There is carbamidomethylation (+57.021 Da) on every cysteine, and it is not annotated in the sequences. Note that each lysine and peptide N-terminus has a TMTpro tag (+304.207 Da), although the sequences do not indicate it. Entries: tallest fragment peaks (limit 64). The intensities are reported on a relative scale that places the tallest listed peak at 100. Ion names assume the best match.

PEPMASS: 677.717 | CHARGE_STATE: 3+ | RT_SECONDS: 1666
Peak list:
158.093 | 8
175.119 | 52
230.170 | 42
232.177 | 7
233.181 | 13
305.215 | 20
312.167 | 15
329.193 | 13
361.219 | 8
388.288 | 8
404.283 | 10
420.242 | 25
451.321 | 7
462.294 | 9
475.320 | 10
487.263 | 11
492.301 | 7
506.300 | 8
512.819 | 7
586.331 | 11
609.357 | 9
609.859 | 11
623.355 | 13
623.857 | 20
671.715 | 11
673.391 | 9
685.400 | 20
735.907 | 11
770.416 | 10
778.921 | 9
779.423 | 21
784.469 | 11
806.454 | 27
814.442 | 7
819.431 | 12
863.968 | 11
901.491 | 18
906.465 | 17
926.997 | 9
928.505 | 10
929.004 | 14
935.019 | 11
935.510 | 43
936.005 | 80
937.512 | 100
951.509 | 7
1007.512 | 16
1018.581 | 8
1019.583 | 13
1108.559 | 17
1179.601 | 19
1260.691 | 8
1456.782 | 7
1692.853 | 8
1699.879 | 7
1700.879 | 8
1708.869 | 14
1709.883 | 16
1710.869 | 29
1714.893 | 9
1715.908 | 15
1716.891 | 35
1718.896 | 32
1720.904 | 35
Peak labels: y1 +R (175.119); y3 +SV (361.219); y8 (819.431); y9 +S (906.465); y10 +T (1007.512); y11 +T (1108.559); y12 +A (1179.601); y13++ +K (806.454); b1 +D (420.242); b3++ +KA (462.294); b4++ +T (512.819); b9++ (735.907); b10++ +S (779.423); y1-NH3 (158.093); b10-H2O++ (770.416); p-H2O+++ (671.715); intact tag (305.215)
Candidate: DKATTSGSNSISVR
Confidence: 0.99
Competing matches: -
Formula: C72[13C]14H149N21[15N]4O30
Calculated monoisotopic mass: 2030.1253 Da
Matched intensity: 26%
Bond coverage: 10 of 13
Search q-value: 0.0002
Protein: Ankyrin repeat and LEM domain-containing protein 2 (ANKLE2, Q86XL3)
Position in protein: 625-638
Species: Homo sapiens
Neutral mass: 2030.129 Da
Stretches of unproven order: G7-N9, S12-V13

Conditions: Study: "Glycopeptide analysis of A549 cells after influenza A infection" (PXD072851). Host proteins cross-linked to influenza A haemagglutinin were knocked down by siRNA in A549 cells, and the effect on the host proteome and on haemagglutinin glycosylation after infection was measured. Full proteome and glycopeptide-enriched samples were TMT-labelled, pooled and pre-fractionated before LC-MS/MS; these runs are full-proteome fractions of one TMT set. Conditions of this sample: organism: Homo sapiens; influenza A virus; strain: A549; material: cells; fraction: F14. The protease used was trypsin. Spectra were acquired by HCD fragmentation.